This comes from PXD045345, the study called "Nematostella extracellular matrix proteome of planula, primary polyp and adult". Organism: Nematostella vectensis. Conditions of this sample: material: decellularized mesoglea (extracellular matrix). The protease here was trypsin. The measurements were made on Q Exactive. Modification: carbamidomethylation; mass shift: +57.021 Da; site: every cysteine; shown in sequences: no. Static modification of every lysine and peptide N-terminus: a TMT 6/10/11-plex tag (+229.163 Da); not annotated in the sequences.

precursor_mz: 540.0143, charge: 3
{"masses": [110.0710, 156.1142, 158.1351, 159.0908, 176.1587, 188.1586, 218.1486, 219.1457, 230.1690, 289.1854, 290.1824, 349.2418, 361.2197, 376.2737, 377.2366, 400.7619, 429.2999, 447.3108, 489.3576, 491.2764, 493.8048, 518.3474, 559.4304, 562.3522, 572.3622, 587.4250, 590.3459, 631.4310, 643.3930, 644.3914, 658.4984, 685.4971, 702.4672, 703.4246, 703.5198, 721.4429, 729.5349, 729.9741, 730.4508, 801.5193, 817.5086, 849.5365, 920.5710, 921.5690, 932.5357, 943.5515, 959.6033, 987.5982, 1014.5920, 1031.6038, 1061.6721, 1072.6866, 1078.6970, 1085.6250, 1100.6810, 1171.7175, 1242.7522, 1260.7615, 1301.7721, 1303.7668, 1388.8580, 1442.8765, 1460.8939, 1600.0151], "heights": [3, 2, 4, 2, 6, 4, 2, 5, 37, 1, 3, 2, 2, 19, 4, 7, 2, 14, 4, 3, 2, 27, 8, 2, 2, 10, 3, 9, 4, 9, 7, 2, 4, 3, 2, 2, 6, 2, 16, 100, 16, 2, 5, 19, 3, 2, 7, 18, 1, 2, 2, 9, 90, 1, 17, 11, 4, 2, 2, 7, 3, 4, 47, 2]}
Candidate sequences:
1. KVDWLAAK - near certain
Formula: C68[13C]12H131N14[15N]3O17 | Monoisotopic mass: 1617.0222 Da | Share of listed intensity explained: 52% | Cleavages seen: 7 of 7 | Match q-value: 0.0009 | Neutral mass: 1617.021 Da | Residues the ladder does not order: none
Identified fragments:
y1 +K 376.2737
y2 +A 447.3108
y3 +A 518.3474
y4 +L 631.4310
y5 +W 817.5086
y6 +D 932.5357
y7 +V 1031.6038
b1 +K 587.4250
b3 +VD 801.5193
b4 +W 987.5982
b5 +L 1100.6810
b6 +A 1171.7175
b7 +A 1242.7522
y2-18 429.2999
a1 559.4304
a2 658.4984
a4 959.6033
a5 1072.6866
imm W 159.0908
cleaved tag 230.1690